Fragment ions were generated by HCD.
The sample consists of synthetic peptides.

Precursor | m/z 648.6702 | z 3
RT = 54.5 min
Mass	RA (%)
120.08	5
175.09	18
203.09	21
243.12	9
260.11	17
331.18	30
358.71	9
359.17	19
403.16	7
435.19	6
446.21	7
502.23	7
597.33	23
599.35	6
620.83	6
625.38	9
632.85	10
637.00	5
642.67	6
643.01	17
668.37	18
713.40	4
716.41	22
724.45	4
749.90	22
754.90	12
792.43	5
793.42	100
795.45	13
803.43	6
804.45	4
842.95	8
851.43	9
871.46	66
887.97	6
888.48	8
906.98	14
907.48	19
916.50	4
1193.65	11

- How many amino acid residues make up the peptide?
  Peptide length = 17 residues.

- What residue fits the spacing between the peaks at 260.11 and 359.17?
  Taking the difference yields 99.06, in agreement with valine (V), residue mass 99.07.

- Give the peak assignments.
  a2 at 175.09; b2 at 203.09; b3 at 260.11; a4 at 331.18; b4 at 359.17; b5 at 446.21; y9++ at 597.33; y5 at 625.38; y10++ at 632.85; p-H2O+++ at 642.67; y11++ at 668.37; y6 at 724.45; y12++ at 749.90; y13++ at 793.42; y14++ at 842.95; y15++ at 871.46; y16++ at 906.98; y16++ isotope at 907.48; y9 at 1193.65

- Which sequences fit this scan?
  MAGVSYAAPWWVSLLHR (0.99)

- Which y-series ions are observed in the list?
  y5, y6, y9, y10, y11, y12, y13, y14, y15 and y16.

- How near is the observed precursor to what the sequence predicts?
  A theoretical m/z of 648.6698 puts the error at +0.6 ppm.

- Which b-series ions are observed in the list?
  b2, b3, b4 and b5.